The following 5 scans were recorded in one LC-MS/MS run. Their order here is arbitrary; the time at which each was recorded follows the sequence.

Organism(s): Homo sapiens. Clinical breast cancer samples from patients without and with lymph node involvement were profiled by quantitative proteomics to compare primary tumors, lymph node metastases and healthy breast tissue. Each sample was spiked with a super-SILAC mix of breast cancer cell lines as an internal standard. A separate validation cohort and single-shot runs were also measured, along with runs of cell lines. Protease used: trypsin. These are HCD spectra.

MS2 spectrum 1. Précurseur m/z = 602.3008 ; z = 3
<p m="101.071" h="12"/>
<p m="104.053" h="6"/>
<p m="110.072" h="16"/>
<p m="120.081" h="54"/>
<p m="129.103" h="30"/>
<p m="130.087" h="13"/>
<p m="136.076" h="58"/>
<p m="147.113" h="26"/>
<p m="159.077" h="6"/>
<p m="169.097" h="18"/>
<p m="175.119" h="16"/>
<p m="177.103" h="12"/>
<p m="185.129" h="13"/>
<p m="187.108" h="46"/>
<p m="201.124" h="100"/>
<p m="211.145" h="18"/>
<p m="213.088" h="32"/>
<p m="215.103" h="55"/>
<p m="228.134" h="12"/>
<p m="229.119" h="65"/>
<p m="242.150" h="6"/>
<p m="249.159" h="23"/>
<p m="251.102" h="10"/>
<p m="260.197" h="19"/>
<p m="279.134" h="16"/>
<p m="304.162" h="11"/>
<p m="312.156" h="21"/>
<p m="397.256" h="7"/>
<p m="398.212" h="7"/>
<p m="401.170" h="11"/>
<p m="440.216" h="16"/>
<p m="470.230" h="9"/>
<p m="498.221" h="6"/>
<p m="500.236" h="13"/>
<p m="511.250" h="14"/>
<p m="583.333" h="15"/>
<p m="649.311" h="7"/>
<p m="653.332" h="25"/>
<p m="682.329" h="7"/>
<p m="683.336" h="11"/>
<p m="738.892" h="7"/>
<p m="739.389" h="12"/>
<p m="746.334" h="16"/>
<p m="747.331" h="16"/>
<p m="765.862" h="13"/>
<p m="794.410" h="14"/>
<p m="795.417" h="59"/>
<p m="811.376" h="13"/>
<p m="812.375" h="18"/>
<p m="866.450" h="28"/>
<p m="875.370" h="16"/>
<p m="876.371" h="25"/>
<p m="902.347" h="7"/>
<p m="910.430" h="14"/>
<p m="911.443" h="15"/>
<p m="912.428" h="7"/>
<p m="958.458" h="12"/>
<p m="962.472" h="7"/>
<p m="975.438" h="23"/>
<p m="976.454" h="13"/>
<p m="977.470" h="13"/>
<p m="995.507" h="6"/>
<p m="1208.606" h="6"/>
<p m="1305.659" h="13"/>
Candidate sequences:
  VDVN[+0.9840]APDVQAPDWHLK (firm, 99%)
Peak annotations:
* 101.071 = Imm-Q
* 110.072 = Imm-H
* 129.103 = y1-H2O
* 130.087 = y1-NH3
* 147.113 = y1
* 187.108 = a2
* 215.103 = b2
* 260.197 = y2
* 312.156 = internal PDV
* 397.256 = y3
* 398.212 = y6++
* 401.170 = internal DVN[+0.9840]A
* 440.216 = internal PDVQ
* 500.236 = b5
* 511.250 = internal PDVQA
* 583.333 = y4
* 649.311 = internal PDWHL
* 653.332 = y11++
* 795.417 = y6
* 811.376 = b8
* 866.450 = y7
* 1208.606 = y10
* 1305.659 = y11
Eluted at 111.7 min

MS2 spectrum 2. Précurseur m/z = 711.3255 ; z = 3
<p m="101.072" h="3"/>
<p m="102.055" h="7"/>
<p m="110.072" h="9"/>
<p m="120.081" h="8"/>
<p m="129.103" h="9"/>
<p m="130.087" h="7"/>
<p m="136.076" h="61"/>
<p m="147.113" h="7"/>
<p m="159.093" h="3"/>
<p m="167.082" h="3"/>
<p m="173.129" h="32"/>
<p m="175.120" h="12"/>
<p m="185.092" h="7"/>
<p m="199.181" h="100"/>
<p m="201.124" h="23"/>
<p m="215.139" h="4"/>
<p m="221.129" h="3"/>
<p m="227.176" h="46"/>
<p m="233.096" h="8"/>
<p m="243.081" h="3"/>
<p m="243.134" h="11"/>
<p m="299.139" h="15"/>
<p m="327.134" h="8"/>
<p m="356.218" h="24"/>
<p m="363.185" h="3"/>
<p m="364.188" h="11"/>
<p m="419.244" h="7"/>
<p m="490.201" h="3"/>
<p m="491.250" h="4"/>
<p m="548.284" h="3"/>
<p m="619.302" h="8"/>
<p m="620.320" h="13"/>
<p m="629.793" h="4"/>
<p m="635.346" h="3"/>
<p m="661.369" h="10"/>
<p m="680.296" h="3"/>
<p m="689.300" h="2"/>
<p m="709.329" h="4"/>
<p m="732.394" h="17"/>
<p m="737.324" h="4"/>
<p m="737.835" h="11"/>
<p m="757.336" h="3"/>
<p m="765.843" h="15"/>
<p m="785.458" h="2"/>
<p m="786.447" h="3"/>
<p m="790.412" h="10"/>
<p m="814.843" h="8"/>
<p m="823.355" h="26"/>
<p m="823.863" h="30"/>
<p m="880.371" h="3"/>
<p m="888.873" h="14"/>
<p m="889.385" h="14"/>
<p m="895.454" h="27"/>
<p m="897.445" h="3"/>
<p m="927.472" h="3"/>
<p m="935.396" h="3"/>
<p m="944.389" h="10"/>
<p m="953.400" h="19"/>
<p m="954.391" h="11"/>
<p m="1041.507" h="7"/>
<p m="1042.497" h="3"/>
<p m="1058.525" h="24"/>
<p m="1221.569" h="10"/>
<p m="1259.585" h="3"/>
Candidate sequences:
  LIEMN[+0.9840]GGGTGC[+57.0215]NHELEMIR (firm, 99%)
Peak annotations:
* 102.055 = Imm-E
* 110.072 = Imm-H
* 175.120 = y1
* 199.181 = a2
* 215.139 = internal IE-CO
* 227.176 = b2
* 243.134 = internal IE
* 356.218 = b3
* 419.244 = y3
* 548.284 = y4
* 629.793 = y10++
* 661.369 = y5
* 737.324 = y13++
* 757.336 = y14-NH3++
* 765.843 = y14++
* 790.412 = y6
* 814.843 = y15-NH3++
* 823.355 = y15++
* 823.863 = y15++ isotope
* 880.371 = y16-NH3++
* 888.873 = y16++
* 927.472 = y7
* 944.389 = y17-H2O++
* 953.400 = y17++
* 1041.507 = y8
Eluted at 103.8 min

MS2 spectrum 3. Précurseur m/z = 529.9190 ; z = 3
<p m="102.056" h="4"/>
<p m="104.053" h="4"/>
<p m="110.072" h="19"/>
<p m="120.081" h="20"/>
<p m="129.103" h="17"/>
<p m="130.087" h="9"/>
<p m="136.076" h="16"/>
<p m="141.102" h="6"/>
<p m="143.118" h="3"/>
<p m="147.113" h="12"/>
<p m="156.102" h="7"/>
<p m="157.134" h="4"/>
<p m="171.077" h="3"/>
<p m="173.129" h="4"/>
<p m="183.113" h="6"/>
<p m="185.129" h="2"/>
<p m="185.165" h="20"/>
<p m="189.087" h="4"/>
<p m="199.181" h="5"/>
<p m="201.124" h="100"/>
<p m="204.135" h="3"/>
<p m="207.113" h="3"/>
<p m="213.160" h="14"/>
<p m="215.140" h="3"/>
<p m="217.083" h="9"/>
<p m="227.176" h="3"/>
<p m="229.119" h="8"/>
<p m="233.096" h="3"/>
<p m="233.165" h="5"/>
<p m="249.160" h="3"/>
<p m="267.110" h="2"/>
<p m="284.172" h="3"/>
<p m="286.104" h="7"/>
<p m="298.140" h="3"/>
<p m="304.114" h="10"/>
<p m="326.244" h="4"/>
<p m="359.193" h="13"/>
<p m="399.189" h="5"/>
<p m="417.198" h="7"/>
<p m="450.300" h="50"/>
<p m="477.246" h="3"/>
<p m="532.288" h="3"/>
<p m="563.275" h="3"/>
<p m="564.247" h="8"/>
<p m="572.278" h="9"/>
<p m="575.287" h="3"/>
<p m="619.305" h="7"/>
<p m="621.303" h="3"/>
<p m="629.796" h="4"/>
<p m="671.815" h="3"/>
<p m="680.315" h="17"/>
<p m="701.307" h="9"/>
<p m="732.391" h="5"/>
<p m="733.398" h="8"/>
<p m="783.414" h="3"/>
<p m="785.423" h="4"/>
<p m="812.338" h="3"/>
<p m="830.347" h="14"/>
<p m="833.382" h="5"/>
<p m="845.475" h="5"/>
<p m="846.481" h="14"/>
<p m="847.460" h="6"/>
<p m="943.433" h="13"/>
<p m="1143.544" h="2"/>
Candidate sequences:
  DITDSLIEHC[+57.0215]QEK (firm, 99%)
Peak annotations:
* 102.056 = Imm-E
* 110.072 = Imm-H
* 129.103 = y1-H2O
* 130.087 = y1-NH3
* 147.113 = y1
* 189.087 = internal TD-CO
* 199.181 = internal LI-CO
* 201.124 = a2
* 215.140 = internal IT
* 217.083 = internal TD
* 227.176 = internal LI
* 229.119 = b2
* 267.110 = internal EH
* 286.104 = internal TDS-H2O
* 304.114 = internal TDS
* 417.198 = internal ITDS
* 563.275 = y9-H2O++
* 564.247 = y4
* 572.278 = y9++
* 629.796 = y10++
* 680.315 = y11++
* 701.307 = y5
* 812.338 = y6-H2O
* 830.347 = y6
* 943.433 = y7
* 1143.544 = y9
Eluted at 79.0 min

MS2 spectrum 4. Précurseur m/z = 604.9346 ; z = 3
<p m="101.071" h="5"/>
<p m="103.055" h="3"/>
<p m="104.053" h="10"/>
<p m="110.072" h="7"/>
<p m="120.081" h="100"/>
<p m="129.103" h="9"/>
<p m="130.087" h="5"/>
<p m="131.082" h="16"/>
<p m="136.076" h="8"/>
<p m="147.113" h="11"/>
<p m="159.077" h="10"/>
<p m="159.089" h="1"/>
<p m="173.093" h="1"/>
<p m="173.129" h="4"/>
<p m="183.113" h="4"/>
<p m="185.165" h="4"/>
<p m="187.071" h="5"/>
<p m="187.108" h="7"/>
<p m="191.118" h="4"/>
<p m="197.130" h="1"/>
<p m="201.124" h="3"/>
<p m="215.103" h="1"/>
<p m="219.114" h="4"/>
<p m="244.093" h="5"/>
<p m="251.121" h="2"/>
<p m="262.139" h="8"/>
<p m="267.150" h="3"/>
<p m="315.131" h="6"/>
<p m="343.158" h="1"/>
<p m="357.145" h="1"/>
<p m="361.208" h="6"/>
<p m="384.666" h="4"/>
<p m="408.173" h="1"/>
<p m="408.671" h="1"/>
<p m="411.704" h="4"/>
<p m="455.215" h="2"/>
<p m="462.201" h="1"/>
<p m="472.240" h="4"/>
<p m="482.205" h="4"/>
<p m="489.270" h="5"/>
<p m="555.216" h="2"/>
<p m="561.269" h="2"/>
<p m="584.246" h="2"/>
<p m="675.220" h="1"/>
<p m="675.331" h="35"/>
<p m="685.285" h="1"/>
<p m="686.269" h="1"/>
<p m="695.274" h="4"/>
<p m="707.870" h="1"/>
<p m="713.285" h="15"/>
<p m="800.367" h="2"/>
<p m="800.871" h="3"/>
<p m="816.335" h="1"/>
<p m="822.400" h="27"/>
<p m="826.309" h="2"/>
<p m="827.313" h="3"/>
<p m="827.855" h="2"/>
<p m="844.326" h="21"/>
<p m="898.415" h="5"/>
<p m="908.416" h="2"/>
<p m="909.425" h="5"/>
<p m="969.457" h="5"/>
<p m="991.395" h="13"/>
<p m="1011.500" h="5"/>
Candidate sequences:
  SASNHSEMFFADQVDK (firm, 99%)
Peak annotations:
* 101.071 = Imm-Q
* 104.053 = Imm-M
* 110.072 = Imm-H
* 120.081 = Imm-F
* 129.103 = y1-H2O
* 130.087 = y1-NH3
* 131.082 = a2
* 147.113 = y1
* 159.077 = b2
* 187.071 = internal AD
* 187.108 = internal VD-CO
* 191.118 = internal FA-CO
* 215.103 = internal VD
* 219.114 = internal FA
* 244.093 = internal DQ
* 262.139 = y2
* 315.131 = internal ADQ
* 357.145 = b7++
* 361.208 = y3
* 411.704 = y7++
* 462.201 = internal FADQ
* 472.240 = y4-NH3
* 489.270 = y4
* 584.246 = b6
* 675.331 = y6
* 695.274 = b7-H2O
* 713.285 = b7
* 816.335 = a8
* 822.400 = y7
* 826.309 = b8-H2O
* 827.855 = y14++
* 844.326 = b8
* 969.457 = y8
* 991.395 = b9
Eluted at 76.4 min

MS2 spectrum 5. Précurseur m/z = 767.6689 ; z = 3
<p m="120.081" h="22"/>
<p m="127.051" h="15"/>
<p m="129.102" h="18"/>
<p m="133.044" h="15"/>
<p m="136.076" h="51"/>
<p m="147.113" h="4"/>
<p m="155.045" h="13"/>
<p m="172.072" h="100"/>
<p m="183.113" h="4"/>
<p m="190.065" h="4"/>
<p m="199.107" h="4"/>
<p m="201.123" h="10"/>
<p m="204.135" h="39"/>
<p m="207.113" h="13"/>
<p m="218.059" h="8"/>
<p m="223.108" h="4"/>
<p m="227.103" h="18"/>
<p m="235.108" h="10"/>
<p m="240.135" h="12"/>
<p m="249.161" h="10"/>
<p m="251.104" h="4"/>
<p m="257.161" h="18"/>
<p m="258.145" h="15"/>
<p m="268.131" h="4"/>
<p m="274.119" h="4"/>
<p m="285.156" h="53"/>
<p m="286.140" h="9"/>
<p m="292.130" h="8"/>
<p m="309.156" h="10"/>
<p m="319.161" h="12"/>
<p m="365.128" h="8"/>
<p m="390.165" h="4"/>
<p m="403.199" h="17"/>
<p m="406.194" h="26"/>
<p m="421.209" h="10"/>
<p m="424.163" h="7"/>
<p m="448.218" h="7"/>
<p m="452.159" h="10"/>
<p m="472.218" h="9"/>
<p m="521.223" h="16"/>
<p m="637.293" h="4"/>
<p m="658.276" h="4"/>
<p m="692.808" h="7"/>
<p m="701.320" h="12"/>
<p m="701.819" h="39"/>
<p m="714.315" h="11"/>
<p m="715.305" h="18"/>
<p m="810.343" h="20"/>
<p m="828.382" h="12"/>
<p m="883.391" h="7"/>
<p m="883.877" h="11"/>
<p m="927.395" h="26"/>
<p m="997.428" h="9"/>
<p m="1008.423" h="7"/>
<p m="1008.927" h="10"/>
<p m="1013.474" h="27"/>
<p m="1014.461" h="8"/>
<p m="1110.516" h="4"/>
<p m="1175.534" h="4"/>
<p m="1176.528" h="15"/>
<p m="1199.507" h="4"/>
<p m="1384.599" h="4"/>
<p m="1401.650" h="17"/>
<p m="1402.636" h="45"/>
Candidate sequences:
  GNLYSFGC[+57.0215]PEYGQLGHN[+0.9840]SDGK (firm, 99%)
Peak annotations:
* 120.081 = Imm-F
* 129.102 = y1-H2O
* 133.044 = Imm-C(cam)
* 136.076 = Imm-Y
* 147.113 = y1
* 155.045 = b2-NH3
* 172.072 = b2
* 190.065 = internal GC[+57.0215]-CO
* 199.107 = internal PE-CO
* 204.135 = y2
* 207.113 = internal SF-CO
* 218.059 = internal GC[+57.0215]
* 223.108 = internal YS-CO
* 227.103 = internal PE
* 235.108 = internal SF
* 251.104 = internal YS
* 257.161 = a3
* 268.131 = b3-NH3
* 274.119 = internal SFG-H2O
* 285.156 = b3
* 292.130 = internal SFG
* 319.161 = y3
* 365.128 = internal FGC[+57.0215]
* 390.165 = internal PEY
* 406.194 = y4
* 448.218 = b4
* 452.159 = internal SFGC[+57.0215]
* 521.223 = y5
* 658.276 = y6
* 692.808 = y13-H2O++
* 701.819 = y13++
* 715.305 = y7
* 810.343 = y15++
* 828.382 = y8
* 883.877 = y16++
* 927.395 = y17++
* 1008.927 = y18++
* 1013.474 = y10
* 1176.528 = y11
* 1384.599 = y13-H2O
* 1402.636 = y13
Eluted at 113.5 min